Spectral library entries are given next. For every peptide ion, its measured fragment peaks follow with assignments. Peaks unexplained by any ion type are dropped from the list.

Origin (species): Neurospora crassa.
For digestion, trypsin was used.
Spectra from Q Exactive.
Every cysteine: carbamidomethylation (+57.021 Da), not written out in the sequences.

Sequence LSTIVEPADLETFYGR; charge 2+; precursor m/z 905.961
120.081	66	immonium F
136.076	117	immonium Y
173.129	84	a2
175.120	132	y1
183.113	60	b2-18
185.166	94	IV-28 internal
187.145	168	TI-28 internal
197.129	79	TI-18 internal
201.124	149	b2
213.160	163	IV internal
215.140	165	TI internal
229.119	129	VE internal
284.127	87	PAD internal
284.161	771	b3-18
302.172	186	b3
342.203	85	IVE internal
387.262	83	a4
395.204	89	y3
397.247	167	b4-18
401.242	99	STIV internal
415.256	67	b4
542.273	71	y4
643.318	161	y5
885.449	394	y7
1000.481	98	y8
1071.513	64	y9
1168.566	999	y10
1279.594	82	y11-18
1297.606	252	y11
1396.678	242	y12
Posterior probability: 99%

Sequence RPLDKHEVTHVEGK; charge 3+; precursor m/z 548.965
110.072	933	immonium H
129.103	999	y1-18
130.087	242	y1-17
147.113	248	y1
175.120	73	b3-18^2
186.125	194	y2-18
204.135	635	y2
239.114	169	TH internal
315.167	249	y3-18
333.176	163	y3
338.183	179	VTH internal
365.210	336	b6-18^2
367.245	80	b3
432.245	182	y4
465.246	146	b4-17
482.273	798	b4
518.268	98	y9^2
569.300	183	y5
598.312	200	b10-18^2
607.324	198	b10^2
610.368	207	b5
670.350	220	y6
769.415	197	y7
880.446	70	y8-18
Posterior probability: 99%

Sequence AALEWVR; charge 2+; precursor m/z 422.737
115.087	782	a2
143.082	339	b2
157.134	273	AL-28 internal
158.092	108	y1-17
159.092	299	immonium W
175.120	811	y1
185.129	99	AL internal
215.140	310	LE-28 internal
243.135	163	LE internal
257.162	190	y2-17
274.188	168	y2
316.130	81	EW internal
443.241	147	y3-17
460.268	969	y3
571.301	183	y4-18
589.311	999	y4
702.395	781	y5
773.432	178	y6
Posterior probability: 99%

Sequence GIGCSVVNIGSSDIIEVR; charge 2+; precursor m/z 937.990
133.043	114	immonium C(cam)
143.118	155	a2
171.113	118	b2
175.119	272	y1
218.060	112	GC internal
228.136	173	b3
274.188	339	y2
286.177	327	SVV internal
403.230	120	y3
629.400	283	y5
831.454	93	y7
918.485	164	y8
975.513	999	y9
1088.594	249	y10
1202.640	498	y11
1301.708	407	y12
Posterior probability: 99%